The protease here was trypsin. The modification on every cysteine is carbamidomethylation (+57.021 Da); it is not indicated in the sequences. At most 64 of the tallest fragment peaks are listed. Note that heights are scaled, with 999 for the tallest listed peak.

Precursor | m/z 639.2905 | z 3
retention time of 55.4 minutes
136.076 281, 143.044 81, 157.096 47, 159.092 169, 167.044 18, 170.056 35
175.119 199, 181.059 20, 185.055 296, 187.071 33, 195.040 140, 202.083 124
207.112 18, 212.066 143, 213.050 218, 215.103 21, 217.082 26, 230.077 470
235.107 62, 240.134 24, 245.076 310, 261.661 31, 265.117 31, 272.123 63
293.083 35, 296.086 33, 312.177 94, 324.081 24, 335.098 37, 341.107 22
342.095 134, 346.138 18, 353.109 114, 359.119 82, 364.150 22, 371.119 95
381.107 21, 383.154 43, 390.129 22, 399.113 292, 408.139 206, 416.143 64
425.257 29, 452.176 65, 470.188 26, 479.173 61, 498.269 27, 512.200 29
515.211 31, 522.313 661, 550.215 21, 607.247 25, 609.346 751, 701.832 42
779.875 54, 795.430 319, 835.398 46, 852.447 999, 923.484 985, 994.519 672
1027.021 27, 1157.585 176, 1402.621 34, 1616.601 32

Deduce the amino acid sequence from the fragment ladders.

For the precursor at m/z 639.2905 in charge state 3+, the neutral mass is 1914.850 Da.

y series, reading in from the C-terminus, initial value water plus a proton (19.018):
y1 175.119: +156.101 = R
y2 312.177: +137.058 = H
y3 425.257: +113.080 = L/I
y4 522.313: +97.056 = P
y5 609.346: +87.033 = S
y6 795.430: +186.084 = W
y7 852.447: +57.017 = G
y8 923.484: +71.037 = A
y9 994.519: +71.035 = A
y10 1157.585: +163.066 = Y
Interval from the last y ion to the full peptide (MH+): 758.27 = residues not identified by this step

b ladder (N-terminus first), start = proton (1.007):
b2 230.077: +229.070 = a mass that would fit D + N
b3 359.119: +129.042 = E
b4 416.143: +57.024 = G
b5 515.211: +99.068 = V

Joining the ladders at b 515.211 and y 1157.585: 244.07 = a mass that would fit D + E, or M(+15.99) + P

From these steps alone: [229.070]EGV[244.07]YAAGWSPLHR. Leu and Ile weigh the same, so both are written L.

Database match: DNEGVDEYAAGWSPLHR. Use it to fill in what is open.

Gap 229.070 -> DN (229.070)
Gap 244.07 -> DE (244.070)
Its calculated mass is 1914.850 Da, and the precursor gives 1914.850.

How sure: 0.99
Explained peaks:
m/z 852.447: y7+
m/z 923.484: y8+
m/z 609.346: y5+
m/z 994.519: y9+
m/z 522.313: y4+
m/z 230.077: b2+
m/z 795.430: y6+
m/z 245.076: DE internal
m/z 399.113: b4-NH3+
m/z 136.076: Imm-Y
m/z 213.050: b2-NH3+
m/z 408.139: DEY internal
m/z 175.119: y1+
m/z 1157.585: y10+
m/z 159.092: Imm-W
m/z 212.066: b2-H2O+
m/z 342.095: b3-NH3+
m/z 202.083: a2+
m/z 312.177: y2+
m/z 359.119: b3+
m/z 416.143: b4+
m/z 272.123: GVD internal
m/z 235.107: YA internal
m/z 479.173: DEYA internal
m/z 157.096: GV internal
m/z 187.071: EG internal
m/z 261.661: y4++
m/z 515.211: b5+
m/z 425.257: y3+
m/z 217.082: DE-CO internal
m/z 364.150: EYA internal
m/z 390.129: DEY-H2O internal
m/z 341.107: b3-H2O+
m/z 215.103: VD internal
m/z 207.112: YA-CO internal
m/z 346.138: EYA-H2O internal